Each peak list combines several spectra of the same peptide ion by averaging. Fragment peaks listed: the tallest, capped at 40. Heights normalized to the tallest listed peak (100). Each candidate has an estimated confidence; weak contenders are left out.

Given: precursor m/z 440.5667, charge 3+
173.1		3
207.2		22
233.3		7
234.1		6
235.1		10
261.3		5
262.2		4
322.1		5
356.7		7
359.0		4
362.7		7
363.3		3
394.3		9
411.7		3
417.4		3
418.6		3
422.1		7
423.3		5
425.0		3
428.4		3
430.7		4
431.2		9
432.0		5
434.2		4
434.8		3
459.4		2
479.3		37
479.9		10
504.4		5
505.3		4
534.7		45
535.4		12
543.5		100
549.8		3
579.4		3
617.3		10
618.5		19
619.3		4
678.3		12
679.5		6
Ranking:
#1 SFQAVAHGFLSR - very high
Modified residues: none
Formula: C60H90N18O16
Bond coverage: 6 of 11
Organism: Schizosaccharomyces pombe
Annotation: 207.2 is a2; 235.1 is b2; 363.3 is b3; 394.3 is y7 2+; 434.2 is b4; 479.3 is y9 2+; 543.5 is y10 2+; 579.4 is y5; 617.3 is y11 2+

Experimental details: The sample derives from Schizosaccharomyces pombe. Fragmentation technique: CID. Expect fragment mass errors of up to 0.5 m/z.